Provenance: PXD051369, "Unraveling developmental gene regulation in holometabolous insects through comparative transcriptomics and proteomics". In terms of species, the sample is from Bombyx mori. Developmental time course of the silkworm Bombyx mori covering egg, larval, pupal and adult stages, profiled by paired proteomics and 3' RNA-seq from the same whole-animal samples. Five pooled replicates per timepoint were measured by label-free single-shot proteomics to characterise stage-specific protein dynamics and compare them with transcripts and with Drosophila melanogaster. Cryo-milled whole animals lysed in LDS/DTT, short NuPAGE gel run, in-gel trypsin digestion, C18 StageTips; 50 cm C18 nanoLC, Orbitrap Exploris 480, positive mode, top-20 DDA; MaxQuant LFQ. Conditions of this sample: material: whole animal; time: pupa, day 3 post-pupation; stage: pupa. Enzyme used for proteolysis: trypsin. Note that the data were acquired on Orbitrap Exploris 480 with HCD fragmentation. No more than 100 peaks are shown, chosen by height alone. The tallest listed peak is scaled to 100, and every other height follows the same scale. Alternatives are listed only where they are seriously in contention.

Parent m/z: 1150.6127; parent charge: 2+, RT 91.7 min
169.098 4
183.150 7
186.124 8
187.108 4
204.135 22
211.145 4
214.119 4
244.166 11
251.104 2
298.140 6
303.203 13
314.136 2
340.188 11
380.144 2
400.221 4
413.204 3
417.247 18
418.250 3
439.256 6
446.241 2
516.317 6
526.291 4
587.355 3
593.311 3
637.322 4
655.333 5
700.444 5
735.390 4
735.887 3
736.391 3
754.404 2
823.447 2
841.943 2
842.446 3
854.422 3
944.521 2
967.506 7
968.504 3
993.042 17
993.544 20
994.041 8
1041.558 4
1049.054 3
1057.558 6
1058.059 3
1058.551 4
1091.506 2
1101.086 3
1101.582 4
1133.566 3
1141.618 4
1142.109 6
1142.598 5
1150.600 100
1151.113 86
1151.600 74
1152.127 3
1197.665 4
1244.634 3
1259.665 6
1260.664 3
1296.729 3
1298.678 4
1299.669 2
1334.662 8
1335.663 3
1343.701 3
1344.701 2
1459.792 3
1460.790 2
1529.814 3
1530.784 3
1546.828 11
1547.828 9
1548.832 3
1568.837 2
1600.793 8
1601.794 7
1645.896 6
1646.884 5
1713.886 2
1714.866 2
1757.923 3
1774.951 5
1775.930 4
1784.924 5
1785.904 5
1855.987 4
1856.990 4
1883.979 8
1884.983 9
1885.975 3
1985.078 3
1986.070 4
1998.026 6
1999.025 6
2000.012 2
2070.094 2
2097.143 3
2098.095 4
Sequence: VSEPIEVSYVRPEDLAVNVGK (confidence 99%)
Molecular formula: C102H166N26O34
Mass error: +2.1 ppm
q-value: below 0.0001
Species: Bombyx mori
Observed mass: 2299.211 Da
Order not shown by the fragments: E13-D14, G20-K21
What each peak is:
204.135	y(2)+
303.203	y(3)+
417.247	y(4)+
516.317	y(5)+
587.355	y(6)+
700.444	y(7)+
944.521	y(9)+
1041.558	y(10)+
1197.665	y(11)+
1296.729	y(12)+
1459.792	y(13)+
1546.828	y(14)+
1645.896	y(15)+
823.447	y(15)++
1774.951	y(16)+
1985.078	y(18)+
993.042	y(18)++
1057.558	y(19)++
1101.086	y(20)++
187.108	b(2)+
413.204	b(4)+
526.291	b(5)+
655.333	b(6)+
754.404	b(7)+
1259.665	b(11)+
1600.793	b(14)+
1713.886	b(15)+
1784.924	b(16)+
1883.979	b(17)+
1998.026	b(18)+
1049.054	b(19)++
186.124	y(2)-H2O+
400.221	y(4)-NH3+
1529.814	y(14)-NH3+
1757.923	y(16)-NH3+
169.098	b(2)-H2O+
298.140	b(3)-H2O+
637.322	b(6)-H2O+
1855.987	a(17)+
1141.618	prec-H2O++
1142.109	prec-NH3++
183.150	PI-CO internal
211.145	PI internal
214.119	VN internal
251.104	SY internal
314.136	SEP internal
340.188	EPI internal
439.256	PIEV internal
418.250	y(4)+ iso1
993.544	y(18)++ iso1
994.041	y(18)++ iso2
1058.059	y(19)++ iso1
1058.551	y(19)++ iso2
1101.582	y(20)++ iso1
1260.664	b(11)+ iso1
1460.790	y(13)+ iso1
1547.828	y(14)+ iso1
1548.832	y(14)+ iso2
1601.794	b(14)+ iso1
1856.990	a(17)+ iso1
1884.983	b(17)+ iso1
1885.975	b(17)+ iso2
1986.070	y(18)+ iso1
1999.025	b(18)+ iso1
2000.012	b(18)+ iso2